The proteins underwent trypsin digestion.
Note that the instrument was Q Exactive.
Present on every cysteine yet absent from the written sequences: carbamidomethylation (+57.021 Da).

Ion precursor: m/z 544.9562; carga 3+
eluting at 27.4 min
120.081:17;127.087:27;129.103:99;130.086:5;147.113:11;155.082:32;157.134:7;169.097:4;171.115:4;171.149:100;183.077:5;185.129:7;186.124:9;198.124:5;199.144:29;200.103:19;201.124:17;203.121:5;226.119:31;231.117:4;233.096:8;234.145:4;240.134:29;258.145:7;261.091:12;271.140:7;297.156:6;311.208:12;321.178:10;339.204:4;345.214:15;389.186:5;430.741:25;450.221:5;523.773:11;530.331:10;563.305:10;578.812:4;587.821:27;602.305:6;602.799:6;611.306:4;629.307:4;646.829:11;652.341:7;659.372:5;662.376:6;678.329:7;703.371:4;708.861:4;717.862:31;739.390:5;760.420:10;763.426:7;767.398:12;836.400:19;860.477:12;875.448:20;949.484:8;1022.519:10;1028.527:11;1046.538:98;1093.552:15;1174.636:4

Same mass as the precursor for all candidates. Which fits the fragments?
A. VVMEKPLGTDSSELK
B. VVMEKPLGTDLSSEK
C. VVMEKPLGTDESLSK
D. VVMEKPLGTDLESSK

D
A count of matched b and y ions gives 13 for A, 14 for B, 14 for C and 16 for D.

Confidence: almost certain, 99%
Peak identities: 129.103 is y1-H2O, 130.086 is y1-NH3, 147.113 is y1, 171.115 is int(LG), 171.149 is a2, 199.144 is b2, 203.121 is int(VM-CO), 231.117 is int(VM), 233.096 is int(ME-CO), 234.145 is y2, 240.134 is int(EK-H2O), 258.145 is int(EK), 261.091 is int(ME), 321.178 is y3, 389.186 is int(MEK), 450.221 is y4, 523.773 is y10++, 563.305 is y5, 578.812 is y11-H2O++, 587.821 is y11++, 652.341 is y12++, 678.329 is y6, 708.861 is y13-H2O++, 717.862 is y13++, 767.398 is y14++, 836.400 is y8, 949.484 is y9, 1028.527 is y10-H2O, 1046.538 is y10, 1174.636 is y11